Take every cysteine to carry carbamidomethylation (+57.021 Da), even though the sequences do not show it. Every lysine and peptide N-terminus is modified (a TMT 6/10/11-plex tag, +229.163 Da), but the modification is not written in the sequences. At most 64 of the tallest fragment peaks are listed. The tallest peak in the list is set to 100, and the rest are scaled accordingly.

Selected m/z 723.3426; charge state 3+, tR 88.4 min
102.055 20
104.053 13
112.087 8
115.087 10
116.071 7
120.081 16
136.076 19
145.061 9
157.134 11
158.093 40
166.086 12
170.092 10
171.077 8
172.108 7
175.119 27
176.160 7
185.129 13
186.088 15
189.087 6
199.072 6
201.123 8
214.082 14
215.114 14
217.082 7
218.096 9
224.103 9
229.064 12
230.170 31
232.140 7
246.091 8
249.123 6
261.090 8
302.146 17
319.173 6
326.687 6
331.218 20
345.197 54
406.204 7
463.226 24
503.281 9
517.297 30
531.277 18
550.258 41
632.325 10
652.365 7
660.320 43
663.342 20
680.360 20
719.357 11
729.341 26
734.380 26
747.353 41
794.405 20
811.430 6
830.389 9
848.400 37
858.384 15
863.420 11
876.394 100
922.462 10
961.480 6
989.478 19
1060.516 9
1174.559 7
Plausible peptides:
#1 DWESEIANMEALSGSSGR, 0.99
Mods: only the fixed ones
Elemental formula: C87[13C]4H143N24[15N]O34S
Calculated mass: 2167.0055 Da
Matched intensity: 75%
Bond coverage: 17 of 17
Source protein: Kismet, isoform C (kis, B7Z002)
Location: 4168-4185
Order not shown by the fragments: none
Peak labels:
mz,ion
876.394,b5
345.197,b1
660.320,b3
550.258,y6
747.353,b4
158.093,y1-NH3
848.400,a5
230.170,whole tag
175.119,y1
734.380,y8
729.341,b4-H2O
463.226,y5
663.342,y7
102.055,imm. E
989.478,b6
531.277,b2
302.146,y3-NH3
186.088,int. AN
858.384,b5-H2O
215.114,y2-NH3
104.053,imm. M
185.129,int. IA
863.420,y9
157.134,int. IA-CO
719.357,a4
632.325,a3
503.281,a2
1060.516,b7
145.061,int. SG
218.096,int. NM-CO
201.123,int. LS
246.091,int. NM
261.090,int. ME
112.087,imm. R-NH3
217.082,int. ES
232.140,y2
1174.559,b8
406.204,y4
199.072,int. ES-H2O
319.173,y3
189.087,int. ES-CO
961.480,a6

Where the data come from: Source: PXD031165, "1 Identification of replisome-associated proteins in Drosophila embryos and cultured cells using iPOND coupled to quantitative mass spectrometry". Organism(s): Drosophila melanogaster. Experimental condition: material: whole embryos; time: 3-5 h after egg laying (post-MZT); extract: iPOND streptavidin pull-down of EdU-labelled nascent chromatin; multiplexed conditions: EdU pulse and thymidine chase replicates. enzyme=trypsin. Dissociation method: HCD.